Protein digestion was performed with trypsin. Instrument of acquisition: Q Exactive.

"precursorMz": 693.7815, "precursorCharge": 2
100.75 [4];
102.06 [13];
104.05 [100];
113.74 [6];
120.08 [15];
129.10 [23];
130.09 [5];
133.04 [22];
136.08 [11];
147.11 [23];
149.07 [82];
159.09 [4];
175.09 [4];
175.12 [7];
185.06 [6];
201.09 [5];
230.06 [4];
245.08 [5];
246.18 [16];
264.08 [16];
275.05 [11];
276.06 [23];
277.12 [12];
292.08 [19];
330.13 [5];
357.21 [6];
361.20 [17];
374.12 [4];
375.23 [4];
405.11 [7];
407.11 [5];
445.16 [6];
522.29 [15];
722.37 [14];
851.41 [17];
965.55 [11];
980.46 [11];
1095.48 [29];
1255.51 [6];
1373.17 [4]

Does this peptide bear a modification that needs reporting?
Yes, it bears carbamidomethylation on C2.

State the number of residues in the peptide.
11 amino acid residues.

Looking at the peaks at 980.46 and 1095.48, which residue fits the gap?
The residue matching the gap of 115.02 is aspartate (D), residue mass 115.03.

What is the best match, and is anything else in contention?
1. MC(+57.02)DEEAEFEVK - 0.99

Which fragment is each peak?
imm(E)	102.06
imm(M)	104.05
imm(F)	120.08
y1-H2O	129.10
y1-NH3	130.09
imm(C(cam))	133.04
y1	147.11
internal EA	201.09
internal DE	245.08
y2	246.18
a2	264.08
internal C(+57.02)D	276.06
internal EF	277.12
b2	292.08
internal EEA	330.13
y3-H2O	357.21
internal DEE	374.12
y3	375.23
internal C(+57.02)DE	405.11
b3	407.11
internal DEEA	445.16
y4	522.29
y6	722.37
y7	851.41
y8	980.46
y9	1095.48
y10	1255.51